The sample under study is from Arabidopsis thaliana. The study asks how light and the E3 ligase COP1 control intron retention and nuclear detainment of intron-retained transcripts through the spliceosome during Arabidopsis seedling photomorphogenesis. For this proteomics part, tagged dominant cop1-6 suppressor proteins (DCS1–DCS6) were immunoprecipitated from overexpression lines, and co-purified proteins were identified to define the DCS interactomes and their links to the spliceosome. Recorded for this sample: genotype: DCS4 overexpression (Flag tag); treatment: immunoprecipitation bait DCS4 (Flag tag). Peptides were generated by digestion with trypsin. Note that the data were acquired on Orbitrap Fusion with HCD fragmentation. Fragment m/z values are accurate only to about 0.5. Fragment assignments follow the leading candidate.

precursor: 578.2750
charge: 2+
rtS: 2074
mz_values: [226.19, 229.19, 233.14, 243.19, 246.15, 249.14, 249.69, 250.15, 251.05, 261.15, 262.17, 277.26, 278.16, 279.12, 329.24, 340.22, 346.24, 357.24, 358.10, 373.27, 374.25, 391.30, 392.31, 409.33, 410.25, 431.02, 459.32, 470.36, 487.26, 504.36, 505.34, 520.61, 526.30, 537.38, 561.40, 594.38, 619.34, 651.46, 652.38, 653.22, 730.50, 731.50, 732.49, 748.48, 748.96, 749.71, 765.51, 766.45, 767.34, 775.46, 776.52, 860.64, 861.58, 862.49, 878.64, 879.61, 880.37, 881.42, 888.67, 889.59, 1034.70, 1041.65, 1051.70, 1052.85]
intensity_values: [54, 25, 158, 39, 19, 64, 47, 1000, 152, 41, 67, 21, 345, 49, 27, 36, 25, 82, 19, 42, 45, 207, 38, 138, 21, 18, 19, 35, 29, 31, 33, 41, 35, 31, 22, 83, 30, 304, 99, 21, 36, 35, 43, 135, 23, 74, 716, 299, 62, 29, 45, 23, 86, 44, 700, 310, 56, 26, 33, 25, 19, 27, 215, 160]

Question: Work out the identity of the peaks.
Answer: 250.15 a2; 261.15 b2-NH3; 262.17 y2; 278.16 b2; 373.27 b3-H2O; 374.25 b3-NH3; 391.30 b3; 409.33 y3; 410.25 y3 M+1; 487.26 b4-H2O; 505.34 b4; 537.38 y4; 594.38 y5; 619.34 b6; 651.46 y6; 652.38 y6 M+1; 730.50 b7-NH3; 748.48 y7-NH3; 765.51 y7; 766.45 y7 M+1; 860.64 y8-H2O; 861.58 y8-NH3; 862.49 y8-NH3 M+1; 878.64 y8; 879.61 y8 M+1; 1041.65 y9

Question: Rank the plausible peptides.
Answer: NYINGGQFDK (99%)

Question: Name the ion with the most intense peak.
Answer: The peak at m/z 250.15 is assigned to a2, which represents the first 2 residues (NY), charge 1+, minus CO.